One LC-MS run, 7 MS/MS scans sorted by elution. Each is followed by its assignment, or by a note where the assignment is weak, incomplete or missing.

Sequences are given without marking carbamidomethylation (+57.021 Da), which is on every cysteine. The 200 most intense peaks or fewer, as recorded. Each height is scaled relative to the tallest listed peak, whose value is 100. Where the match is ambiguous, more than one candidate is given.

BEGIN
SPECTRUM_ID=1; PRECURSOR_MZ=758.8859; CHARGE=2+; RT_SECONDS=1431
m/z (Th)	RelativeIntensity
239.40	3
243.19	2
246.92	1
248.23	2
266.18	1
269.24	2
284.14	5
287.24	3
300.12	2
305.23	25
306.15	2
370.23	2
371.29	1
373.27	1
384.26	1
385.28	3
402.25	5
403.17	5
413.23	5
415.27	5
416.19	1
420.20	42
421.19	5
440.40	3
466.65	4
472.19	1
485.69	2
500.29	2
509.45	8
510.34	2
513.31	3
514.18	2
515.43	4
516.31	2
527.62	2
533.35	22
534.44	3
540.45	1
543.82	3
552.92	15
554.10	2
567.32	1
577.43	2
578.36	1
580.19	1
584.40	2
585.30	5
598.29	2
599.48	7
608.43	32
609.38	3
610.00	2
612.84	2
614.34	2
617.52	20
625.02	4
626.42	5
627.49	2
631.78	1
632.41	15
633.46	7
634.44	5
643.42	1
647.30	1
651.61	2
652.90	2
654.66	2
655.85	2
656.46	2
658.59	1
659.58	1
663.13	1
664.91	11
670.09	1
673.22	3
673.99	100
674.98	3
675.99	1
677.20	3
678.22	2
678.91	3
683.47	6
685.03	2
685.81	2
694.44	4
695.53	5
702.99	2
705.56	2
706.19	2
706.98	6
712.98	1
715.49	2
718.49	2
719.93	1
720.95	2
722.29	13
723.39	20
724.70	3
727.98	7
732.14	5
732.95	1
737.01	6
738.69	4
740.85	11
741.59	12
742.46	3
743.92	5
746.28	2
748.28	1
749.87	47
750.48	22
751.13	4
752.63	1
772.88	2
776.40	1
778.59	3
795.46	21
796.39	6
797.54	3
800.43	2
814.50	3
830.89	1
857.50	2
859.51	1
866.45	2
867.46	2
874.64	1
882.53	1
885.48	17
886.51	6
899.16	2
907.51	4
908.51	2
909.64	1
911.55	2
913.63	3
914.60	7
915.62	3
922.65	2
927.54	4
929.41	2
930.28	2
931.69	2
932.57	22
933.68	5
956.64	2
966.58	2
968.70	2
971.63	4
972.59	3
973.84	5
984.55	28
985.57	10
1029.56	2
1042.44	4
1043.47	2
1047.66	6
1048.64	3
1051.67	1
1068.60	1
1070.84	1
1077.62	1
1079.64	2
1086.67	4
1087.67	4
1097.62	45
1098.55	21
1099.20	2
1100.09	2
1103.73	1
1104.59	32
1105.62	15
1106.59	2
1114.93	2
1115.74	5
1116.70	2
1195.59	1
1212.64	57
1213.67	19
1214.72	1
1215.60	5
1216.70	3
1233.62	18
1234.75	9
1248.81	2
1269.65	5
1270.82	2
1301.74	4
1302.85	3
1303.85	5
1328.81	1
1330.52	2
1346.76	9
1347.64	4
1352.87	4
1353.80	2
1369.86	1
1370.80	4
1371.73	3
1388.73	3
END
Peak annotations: 305.23 -> y3 | 420.20 -> y4 | 533.35 -> y5 | 632.41 -> y6 | 795.46 -> y7 | 932.57 -> y8 | 1104.59 -> y10 | 552.92 -> y10²⁺ | 1233.62 -> y11 | 617.52 -> y11²⁺ | 1346.76 -> y12 | 673.99 -> y12²⁺ | 723.39 -> y13²⁺ | 413.23 -> b4 | 585.30 -> b6 | 722.29 -> b7 | 885.48 -> b8 | 984.55 -> b9 | 1097.62 -> b10 | 1212.64 -> b11 | 1269.65 -> b12 | 1370.80 -> b13 | 287.24 -> y3-H2O | 402.25 -> y4-H2O | 914.60 -> y8-H2O | 1086.67 -> y10-H2O | 1215.60 -> y11-H2O | 608.43 -> y11-H2O²⁺ | 664.91 -> y12-H2O²⁺ | 966.58 -> b9-H2O | 385.28 -> a4 | 694.44 -> a7 | 749.87 -> parent-H2O²⁺ | 421.19 -> y4 13C | 534.44 -> y5 13C | 633.46 -> y6 13C | 796.39 -> y7 13C | 886.51 -> b8 13C | 915.62 -> y8-H2O 13C | 933.68 -> y8 13C | 985.57 -> b9 13C | 1098.55 -> b10 13C | 1105.62 -> y10 13C | 1213.67 -> b11 13C | 1216.70 -> y11-H2O 13C | 1234.75 -> y11 13C | 1270.82 -> b12 13C | 1347.64 -> y12 13C | 1371.73 -> b13 13C
Suggested sequence: AVLEGDHYVLN(deam)GTK
Conf.: confident
Close rivals: none
Modifications: deamidation on N11
Elemental formula: C67H105N17O23
Precursor mass error: +0.2 ppm
Bond coverage: 12 of 13
Protein match: Acyl-CoA dehydrogenase (B2M23_01180, A0AAC9W1U1)
Protein positions: 141-154

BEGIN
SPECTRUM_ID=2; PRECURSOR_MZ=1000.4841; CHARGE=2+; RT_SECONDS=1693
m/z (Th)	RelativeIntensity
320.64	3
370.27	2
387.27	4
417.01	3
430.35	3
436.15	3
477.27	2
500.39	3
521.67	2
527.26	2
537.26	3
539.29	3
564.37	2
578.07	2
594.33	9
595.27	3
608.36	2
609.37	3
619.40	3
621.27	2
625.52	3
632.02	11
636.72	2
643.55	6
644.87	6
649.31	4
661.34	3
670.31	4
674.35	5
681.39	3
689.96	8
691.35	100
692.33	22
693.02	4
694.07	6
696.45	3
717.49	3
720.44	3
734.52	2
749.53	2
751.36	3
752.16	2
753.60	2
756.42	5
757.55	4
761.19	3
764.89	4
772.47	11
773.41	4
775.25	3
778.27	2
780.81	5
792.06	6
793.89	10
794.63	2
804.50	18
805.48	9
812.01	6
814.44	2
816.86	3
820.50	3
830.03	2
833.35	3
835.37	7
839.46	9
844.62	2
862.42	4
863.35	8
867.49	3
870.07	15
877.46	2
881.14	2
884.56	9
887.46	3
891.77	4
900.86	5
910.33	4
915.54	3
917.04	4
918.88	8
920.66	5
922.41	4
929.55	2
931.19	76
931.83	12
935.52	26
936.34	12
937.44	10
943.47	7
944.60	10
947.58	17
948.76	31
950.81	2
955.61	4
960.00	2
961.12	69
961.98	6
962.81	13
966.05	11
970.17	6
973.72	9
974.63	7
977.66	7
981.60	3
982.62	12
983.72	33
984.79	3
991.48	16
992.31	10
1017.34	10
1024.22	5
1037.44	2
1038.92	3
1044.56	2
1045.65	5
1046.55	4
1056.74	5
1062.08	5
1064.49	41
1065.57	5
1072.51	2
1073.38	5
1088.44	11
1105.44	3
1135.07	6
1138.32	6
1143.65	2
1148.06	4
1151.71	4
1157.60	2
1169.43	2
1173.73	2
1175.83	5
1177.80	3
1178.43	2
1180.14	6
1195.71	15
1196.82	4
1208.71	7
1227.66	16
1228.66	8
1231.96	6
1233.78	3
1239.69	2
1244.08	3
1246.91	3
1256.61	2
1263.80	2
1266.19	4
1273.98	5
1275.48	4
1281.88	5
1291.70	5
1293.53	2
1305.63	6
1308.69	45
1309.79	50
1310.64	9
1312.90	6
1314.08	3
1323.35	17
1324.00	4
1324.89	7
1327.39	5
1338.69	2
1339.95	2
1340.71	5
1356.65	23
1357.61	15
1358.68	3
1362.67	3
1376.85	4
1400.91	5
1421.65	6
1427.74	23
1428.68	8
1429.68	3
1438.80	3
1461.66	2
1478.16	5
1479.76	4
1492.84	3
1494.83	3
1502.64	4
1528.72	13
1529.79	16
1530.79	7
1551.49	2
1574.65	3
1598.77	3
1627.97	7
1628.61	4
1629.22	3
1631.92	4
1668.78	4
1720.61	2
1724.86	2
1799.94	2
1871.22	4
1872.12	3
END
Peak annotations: 594.33 -> y6 | 691.35 -> y7 | 804.50 -> y8 | 1064.49 -> y10 | 1227.66 -> y11 | 1356.65 -> y12 | 1427.74 -> y13 | 1528.72 -> y14 | 772.47 -> b7 | 1195.71 -> b10 | 1308.69 -> b11 | 1492.84 -> b13 | 674.35 -> y7-NH3 | 1338.69 -> y12-H2O | 1291.70 -> b11-NH3 | 935.52 -> b8 or y9 | 595.27 -> y6 13C | 692.33 -> y7 13C | 773.41 -> b7 13C | 805.48 -> y8 13C | 1065.57 -> y10 13C | 1196.82 -> b10 13C | 1228.66 -> y11 13C | 1357.61 -> y12 13C | 1428.68 -> y13 13C
Suggested sequence: KGWVTAEYEMLPSSTGSR with an M+1 precursor
Conf.: confident
Close rivals: none
Modifications: none
Elemental formula: C87H135N23O29S
Bond coverage: 9 of 17
Protein match: Ribonuclease PH (rph, A0ABT5UP57)
Protein positions: 57-74

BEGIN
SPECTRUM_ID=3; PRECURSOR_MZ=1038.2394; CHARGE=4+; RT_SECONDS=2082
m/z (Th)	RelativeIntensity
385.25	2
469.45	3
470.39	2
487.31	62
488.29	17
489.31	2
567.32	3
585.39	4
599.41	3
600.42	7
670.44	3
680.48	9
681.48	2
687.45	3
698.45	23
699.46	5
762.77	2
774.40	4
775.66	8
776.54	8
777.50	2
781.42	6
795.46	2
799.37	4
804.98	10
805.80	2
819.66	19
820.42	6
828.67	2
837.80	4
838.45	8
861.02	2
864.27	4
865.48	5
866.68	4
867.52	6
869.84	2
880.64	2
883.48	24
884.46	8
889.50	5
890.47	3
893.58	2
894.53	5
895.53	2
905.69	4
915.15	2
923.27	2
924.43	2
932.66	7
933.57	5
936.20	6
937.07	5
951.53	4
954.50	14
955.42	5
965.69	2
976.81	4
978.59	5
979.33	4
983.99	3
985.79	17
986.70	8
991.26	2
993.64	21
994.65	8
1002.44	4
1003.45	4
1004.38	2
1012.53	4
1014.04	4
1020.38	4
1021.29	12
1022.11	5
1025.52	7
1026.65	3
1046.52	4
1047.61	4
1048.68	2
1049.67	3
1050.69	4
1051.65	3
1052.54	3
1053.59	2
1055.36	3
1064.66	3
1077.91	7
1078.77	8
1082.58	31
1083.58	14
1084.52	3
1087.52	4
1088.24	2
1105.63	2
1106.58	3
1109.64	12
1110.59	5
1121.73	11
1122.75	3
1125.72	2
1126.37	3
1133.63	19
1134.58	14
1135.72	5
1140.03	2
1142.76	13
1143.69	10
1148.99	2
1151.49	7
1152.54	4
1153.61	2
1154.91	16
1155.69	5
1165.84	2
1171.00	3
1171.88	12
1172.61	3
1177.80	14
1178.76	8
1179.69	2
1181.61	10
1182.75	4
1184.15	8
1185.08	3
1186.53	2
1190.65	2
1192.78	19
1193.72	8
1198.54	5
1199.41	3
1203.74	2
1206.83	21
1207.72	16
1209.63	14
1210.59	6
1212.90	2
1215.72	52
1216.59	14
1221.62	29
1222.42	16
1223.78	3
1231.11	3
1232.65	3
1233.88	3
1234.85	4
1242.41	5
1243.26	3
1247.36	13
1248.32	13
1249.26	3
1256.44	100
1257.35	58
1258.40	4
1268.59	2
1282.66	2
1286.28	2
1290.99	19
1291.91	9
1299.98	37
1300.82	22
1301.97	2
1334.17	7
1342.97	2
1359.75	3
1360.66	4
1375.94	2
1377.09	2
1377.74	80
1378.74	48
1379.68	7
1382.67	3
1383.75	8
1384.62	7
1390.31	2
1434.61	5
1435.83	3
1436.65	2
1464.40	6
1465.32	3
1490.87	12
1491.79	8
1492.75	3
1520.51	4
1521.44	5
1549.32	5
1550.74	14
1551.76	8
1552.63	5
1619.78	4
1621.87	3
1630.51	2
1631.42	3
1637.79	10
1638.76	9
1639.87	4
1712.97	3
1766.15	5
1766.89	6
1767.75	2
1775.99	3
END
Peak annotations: 487.31 -> y4 | 600.42 -> y5 | 687.45 -> y6 | 774.40 -> y7 | 889.50 -> y8 | 1052.54 -> y9 | 1109.64 -> y10 | 1382.67 -> y12 | 1550.74 -> y14 | 1637.79 -> y15 | 819.66 -> y15²⁺ | 865.48 -> b7 | 978.59 -> b8 | 1049.67 -> b9 | 1377.74 -> b12 | 1021.29 -> b20²⁺ | 1142.76 -> b22²⁺ | 1206.83 -> b24²⁺ | 1256.44 -> b25²⁺ | 1299.98 -> b26²⁺ | 1133.63 -> b22-H2O²⁺ | 1247.36 -> b25-H2O²⁺ | 488.29 -> y4 13C | 890.47 -> y8 13C | 1053.59 -> y9 13C | 1110.59 -> y10 13C | 1378.74 -> b12 13C | 1551.76 -> y14 13C | 1638.76 -> y15 13C
Suggested sequence: CALDYELLAQSIGGGHGQVANEGAVSPACLGYDSSLPENK with an M+2 precursor
Conf.: probable
Close rivals: none
Modifications: only the fixed ones
Elemental formula: C176H275N49O63S2
Bond coverage: 17 of 39

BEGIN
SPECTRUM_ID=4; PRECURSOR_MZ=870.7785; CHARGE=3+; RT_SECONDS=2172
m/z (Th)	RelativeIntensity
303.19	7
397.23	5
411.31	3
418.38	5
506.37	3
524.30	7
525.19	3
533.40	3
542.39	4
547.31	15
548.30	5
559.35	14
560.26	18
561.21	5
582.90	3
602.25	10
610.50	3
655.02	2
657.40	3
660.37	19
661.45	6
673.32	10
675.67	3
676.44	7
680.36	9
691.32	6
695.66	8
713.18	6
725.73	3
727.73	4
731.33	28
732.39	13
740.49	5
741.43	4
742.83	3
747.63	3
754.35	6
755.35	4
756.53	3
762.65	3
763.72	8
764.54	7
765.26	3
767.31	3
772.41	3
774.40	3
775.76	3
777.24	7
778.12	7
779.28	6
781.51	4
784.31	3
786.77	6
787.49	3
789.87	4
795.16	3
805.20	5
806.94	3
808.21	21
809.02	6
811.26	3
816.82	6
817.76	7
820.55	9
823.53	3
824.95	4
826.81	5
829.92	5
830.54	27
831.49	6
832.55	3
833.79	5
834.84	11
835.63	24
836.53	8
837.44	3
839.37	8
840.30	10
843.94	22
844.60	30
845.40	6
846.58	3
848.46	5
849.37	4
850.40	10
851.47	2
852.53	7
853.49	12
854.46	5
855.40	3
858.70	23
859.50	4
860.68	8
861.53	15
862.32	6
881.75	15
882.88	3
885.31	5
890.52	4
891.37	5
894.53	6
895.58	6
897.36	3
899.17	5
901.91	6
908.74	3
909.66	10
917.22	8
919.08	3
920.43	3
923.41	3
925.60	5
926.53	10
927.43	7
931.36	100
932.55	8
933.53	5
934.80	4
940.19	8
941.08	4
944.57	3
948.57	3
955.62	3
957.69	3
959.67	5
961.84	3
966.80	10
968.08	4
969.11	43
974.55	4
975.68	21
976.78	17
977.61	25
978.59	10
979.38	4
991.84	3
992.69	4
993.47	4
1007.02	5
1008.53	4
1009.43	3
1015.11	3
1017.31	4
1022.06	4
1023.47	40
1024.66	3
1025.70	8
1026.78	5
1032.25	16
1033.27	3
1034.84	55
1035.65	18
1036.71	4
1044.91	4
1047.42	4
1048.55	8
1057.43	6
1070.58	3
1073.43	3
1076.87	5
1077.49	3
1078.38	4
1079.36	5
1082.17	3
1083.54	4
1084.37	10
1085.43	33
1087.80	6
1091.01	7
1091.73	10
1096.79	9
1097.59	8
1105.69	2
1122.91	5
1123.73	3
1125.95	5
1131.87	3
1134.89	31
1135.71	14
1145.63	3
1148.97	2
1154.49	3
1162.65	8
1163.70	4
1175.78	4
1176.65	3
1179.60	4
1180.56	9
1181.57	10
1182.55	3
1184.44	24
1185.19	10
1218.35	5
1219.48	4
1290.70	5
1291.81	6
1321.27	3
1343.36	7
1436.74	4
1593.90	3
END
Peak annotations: 303.19 -> y2 | 547.31 -> y4 | 660.37 -> y5 | 731.33 -> y6 | 830.54 -> y7 | 977.61 -> y8 | 1048.55 -> y9 | 1162.65 -> y10 | 1290.70 -> y11 | 926.53 -> y16²⁺ | 1034.84 -> y18²⁺ | 1134.89 -> y20²⁺ | 1184.44 -> y21²⁺ | 657.40 -> b6 | 1083.54 -> b10 | 975.68 -> b18²⁺ | 1032.25 -> b19²⁺ | 1096.79 -> b20²⁺ | 1025.70 -> y18-H2O²⁺ | 853.49 -> b8-H2O | 808.21 -> b15-H2O²⁺ | 881.75 -> b16-H2O²⁺ | 931.36 -> b17-H2O²⁺ | 966.80 -> b18-H2O²⁺ | 1023.47 -> b19-H2O²⁺ or b19-NH3²⁺ | 548.30 -> y4 13C | 661.45 -> y5 13C | 732.39 -> y6 13C | 831.49 -> y7 13C | 854.46 -> b8-H2O 13C | 978.59 -> y8 13C | 1163.70 -> y10 13C
Suggested sequence: EIVSIDTIPDHVQNAFVAIEDQR with an M+1 precursor
Conf.: confident
Close rivals: none
Modifications: none
Elemental formula: C114H181N31O39
Bond coverage: 16 of 22

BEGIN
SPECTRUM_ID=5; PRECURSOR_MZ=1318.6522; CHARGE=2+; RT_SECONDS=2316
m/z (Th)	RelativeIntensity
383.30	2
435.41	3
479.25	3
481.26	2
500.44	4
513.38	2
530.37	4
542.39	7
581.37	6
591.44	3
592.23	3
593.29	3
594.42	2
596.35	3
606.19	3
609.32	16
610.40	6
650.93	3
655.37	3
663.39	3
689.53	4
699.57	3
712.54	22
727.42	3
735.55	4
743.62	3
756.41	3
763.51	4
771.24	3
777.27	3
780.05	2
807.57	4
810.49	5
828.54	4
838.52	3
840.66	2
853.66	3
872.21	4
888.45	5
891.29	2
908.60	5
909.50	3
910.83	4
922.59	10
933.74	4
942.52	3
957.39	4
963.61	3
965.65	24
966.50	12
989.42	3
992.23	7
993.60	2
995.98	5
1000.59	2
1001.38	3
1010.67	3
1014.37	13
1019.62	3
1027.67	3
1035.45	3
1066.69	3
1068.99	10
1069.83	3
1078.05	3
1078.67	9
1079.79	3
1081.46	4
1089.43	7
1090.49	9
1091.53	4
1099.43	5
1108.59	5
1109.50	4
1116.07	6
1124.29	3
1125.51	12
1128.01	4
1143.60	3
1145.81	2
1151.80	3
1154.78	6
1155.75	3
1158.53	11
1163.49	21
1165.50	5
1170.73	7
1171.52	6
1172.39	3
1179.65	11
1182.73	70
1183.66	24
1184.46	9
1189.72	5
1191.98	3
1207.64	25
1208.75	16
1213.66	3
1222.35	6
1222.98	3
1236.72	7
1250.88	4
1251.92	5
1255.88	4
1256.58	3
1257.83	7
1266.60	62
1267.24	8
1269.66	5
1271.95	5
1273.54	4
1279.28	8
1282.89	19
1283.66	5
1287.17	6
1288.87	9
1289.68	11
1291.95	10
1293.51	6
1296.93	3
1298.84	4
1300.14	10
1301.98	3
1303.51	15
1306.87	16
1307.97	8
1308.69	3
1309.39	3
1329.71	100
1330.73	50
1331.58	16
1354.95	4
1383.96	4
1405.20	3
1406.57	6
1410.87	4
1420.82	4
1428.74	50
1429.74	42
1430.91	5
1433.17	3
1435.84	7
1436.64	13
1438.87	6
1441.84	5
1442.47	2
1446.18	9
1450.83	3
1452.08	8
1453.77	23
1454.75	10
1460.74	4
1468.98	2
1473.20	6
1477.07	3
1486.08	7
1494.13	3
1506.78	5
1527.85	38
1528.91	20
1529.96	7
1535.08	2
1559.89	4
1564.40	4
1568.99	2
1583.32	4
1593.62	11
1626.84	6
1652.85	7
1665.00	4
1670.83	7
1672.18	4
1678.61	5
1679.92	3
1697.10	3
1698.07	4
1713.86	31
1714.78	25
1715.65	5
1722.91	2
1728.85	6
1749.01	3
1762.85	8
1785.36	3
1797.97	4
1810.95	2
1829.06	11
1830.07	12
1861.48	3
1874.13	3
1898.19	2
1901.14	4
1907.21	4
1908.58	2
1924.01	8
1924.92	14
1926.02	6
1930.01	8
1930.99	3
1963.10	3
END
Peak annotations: 542.39 -> y4 | 655.37 -> y5 | 712.54 -> y6 | 908.60 -> y8 | 965.65 -> y9 | 1125.51 -> y10 | 1182.73 -> y11 | 1329.71 -> y12 | 1428.74 -> y13 | 1527.85 -> y14 | 1626.84 -> y15 | 1713.86 -> y16 | 1829.06 -> y17 | 1930.01 -> y18 | 1014.37 -> y19²⁺ | 1163.49 -> y22²⁺ | 481.26 -> b4 | 609.32 -> b5 | 807.57 -> b7 | 922.59 -> b8 | 1207.64 -> b11 | 1306.87 -> b12 | 1453.77 -> b13 | 1670.83 -> b15 | 1924.01 -> b18 | 1810.95 -> y17-H2O | 591.44 -> b5-H2O | 1090.49 -> b10-H2O | 1189.72 -> b11-H2O | 1288.87 -> b12-H2O | 1289.68 -> b12-NH3 | 1435.84 -> b13-H2O | 1436.64 -> b13-NH3 | 1652.85 -> b15-H2O | 1963.10 -> b19-H2O | 581.37 -> a5 | 1179.65 -> a11 | 610.40 -> b5 13C | 909.50 -> y8 13C | 966.50 -> y9 13C | 1183.66 -> y11 13C | 1208.75 -> b11 13C | 1307.97 -> b12 13C | 1330.73 -> y12 13C | 1429.74 -> y13 13C | 1454.75 -> b13 13C | 1528.91 -> y14 13C | 1714.78 -> y16 13C | 1830.07 -> y17 13C | 1930.99 -> y18 13C
Suggested sequence: YFGIQPTDSVVVFGCGPVGLTYMK with an M+1 precursor
Conf.: confident
Close rivals: none
Modifications: only the fixed ones
Elemental formula: C122H183N27O34S2
Bond coverage: 17 of 23

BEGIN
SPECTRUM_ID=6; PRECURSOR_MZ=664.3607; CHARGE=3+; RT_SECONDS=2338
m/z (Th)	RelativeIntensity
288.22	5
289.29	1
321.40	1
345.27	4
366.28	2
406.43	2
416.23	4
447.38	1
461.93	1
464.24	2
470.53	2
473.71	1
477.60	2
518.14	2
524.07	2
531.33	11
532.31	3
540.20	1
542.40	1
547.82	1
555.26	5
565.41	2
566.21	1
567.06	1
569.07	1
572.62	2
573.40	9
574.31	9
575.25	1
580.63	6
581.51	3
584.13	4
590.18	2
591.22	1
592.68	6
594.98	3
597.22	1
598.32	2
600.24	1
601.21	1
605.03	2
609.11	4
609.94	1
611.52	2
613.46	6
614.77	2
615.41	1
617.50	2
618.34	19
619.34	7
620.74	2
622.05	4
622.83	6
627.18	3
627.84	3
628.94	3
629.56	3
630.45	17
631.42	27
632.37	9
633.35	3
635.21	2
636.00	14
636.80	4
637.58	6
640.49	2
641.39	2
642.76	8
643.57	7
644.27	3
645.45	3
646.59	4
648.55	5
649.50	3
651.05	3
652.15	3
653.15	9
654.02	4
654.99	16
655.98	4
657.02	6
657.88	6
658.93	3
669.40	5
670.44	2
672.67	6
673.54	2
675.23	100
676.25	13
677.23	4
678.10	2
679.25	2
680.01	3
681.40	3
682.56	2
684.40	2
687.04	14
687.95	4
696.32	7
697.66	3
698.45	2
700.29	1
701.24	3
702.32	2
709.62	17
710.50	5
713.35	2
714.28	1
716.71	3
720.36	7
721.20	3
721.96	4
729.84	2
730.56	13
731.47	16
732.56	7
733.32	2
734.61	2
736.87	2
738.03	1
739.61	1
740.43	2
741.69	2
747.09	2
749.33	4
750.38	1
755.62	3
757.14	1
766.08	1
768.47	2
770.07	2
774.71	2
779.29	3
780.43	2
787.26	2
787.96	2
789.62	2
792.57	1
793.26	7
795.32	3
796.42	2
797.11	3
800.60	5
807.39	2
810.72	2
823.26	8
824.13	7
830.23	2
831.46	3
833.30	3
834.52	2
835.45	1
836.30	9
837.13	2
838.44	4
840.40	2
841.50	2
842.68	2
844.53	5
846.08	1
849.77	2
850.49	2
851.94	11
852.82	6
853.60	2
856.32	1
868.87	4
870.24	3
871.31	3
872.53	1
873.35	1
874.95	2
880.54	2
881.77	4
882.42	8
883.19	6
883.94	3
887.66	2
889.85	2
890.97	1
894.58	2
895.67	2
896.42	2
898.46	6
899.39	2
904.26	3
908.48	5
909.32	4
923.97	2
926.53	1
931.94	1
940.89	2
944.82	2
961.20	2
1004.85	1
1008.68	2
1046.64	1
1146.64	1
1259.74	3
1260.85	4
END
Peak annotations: 288.22 -> y2 | 345.27 -> y3 | 416.23 -> y4 | 531.33 -> y5 | 618.34 -> y6 | 731.47 -> y7 | 844.53 -> y8 | 636.00 -> y12²⁺ | 709.62 -> y13²⁺ | 573.40 -> b5 | 720.36 -> b6 | 1259.74 -> b11 | 630.45 -> b11²⁺ | 687.04 -> b12²⁺ | 730.56 -> b13²⁺ | 823.26 -> b15²⁺ | 851.94 -> b16²⁺ | 532.31 -> y5 13C | 619.34 -> y6 13C | 721.20 -> b6 13C | 732.56 -> y7 13C
Suggested sequence: VMQTIFSPELIISDAGLR with an M+1 precursor
Conf.: confident
Close rivals: none
Modifications: none
Elemental formula: C89H148N22O27S
Bond coverage: 9 of 17

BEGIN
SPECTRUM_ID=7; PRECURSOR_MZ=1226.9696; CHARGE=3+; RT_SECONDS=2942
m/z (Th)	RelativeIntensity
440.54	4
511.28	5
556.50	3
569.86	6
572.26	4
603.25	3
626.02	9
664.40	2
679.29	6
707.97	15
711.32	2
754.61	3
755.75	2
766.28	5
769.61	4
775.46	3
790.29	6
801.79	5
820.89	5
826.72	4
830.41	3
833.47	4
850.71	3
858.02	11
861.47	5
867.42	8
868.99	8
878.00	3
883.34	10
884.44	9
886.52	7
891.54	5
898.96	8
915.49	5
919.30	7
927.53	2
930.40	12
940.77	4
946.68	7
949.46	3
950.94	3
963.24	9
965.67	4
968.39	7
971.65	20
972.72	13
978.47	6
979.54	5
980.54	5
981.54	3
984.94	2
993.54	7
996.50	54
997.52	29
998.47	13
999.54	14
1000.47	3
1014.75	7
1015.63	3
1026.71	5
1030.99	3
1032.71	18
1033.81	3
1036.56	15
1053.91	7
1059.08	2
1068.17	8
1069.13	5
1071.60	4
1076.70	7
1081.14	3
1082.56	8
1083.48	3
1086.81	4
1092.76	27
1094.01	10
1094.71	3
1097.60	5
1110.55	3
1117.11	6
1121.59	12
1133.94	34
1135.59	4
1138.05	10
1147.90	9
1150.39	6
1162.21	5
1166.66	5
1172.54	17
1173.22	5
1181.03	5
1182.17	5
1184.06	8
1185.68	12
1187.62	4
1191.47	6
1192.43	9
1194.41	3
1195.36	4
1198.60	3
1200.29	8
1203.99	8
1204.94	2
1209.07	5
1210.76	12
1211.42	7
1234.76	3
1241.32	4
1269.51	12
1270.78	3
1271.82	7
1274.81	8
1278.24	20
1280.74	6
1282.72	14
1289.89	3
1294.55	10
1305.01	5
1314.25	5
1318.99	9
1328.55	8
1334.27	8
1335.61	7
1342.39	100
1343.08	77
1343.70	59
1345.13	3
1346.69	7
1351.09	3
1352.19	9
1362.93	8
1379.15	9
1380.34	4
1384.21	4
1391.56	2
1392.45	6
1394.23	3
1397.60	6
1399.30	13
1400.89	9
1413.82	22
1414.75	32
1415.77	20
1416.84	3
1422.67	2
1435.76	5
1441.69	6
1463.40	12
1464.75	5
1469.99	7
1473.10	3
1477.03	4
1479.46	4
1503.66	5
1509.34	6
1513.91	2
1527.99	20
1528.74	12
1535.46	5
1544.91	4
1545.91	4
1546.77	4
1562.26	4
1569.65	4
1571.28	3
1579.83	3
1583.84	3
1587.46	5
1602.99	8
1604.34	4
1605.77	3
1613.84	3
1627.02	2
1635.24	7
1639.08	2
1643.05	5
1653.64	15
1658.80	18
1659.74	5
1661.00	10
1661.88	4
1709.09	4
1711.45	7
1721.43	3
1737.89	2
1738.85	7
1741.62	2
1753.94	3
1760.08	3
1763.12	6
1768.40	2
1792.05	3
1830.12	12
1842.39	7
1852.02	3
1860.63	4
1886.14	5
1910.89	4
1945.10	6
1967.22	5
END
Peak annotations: 775.46 -> y7 | 1032.71 -> y10 | 1414.75 -> y14 | 707.97 -> y14²⁺ | 1545.91 -> y15 | 1830.12 -> y19 | 1092.76 -> y22²⁺ | 1342.39 -> y27²⁺ | 1463.40 -> y29²⁺ | 1527.99 -> y30²⁺ | 883.34 -> b8 | 996.50 -> b9 | 1185.68 -> y12-NH3 | 963.24 -> y20-H2O²⁺ | 1343.70 -> b27-H2O²⁺ | 1172.54 -> y23²⁺ or b23-H2O²⁺ | 997.52 -> b9 13C | 1033.81 -> y10 13C | 1415.77 -> y14 13C | 1546.77 -> y15 13C
Suggested sequence: VAELIVEEIPNGACLQLGIGGMPN(deam)AVGSLIAESDLK
Conf.: likely
Close rivals: VAELIVEEIPNGACLQ(deam)LGIGGMPNAVGSLIAESDLK [unlikely]

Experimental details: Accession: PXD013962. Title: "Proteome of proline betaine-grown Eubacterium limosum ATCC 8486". The sample comes from Eubacterium limosum. Experimental condition: strain: ATCC 8486; material: cells; medium: defined medium with 50 mM proline betaine; treatment: growth substrate proline betaine. Proteolytic enzyme: trypsin. Instrument used: Orbitrap Fusion. Fragment masses are of low resolution, good to about 0.5 m/z.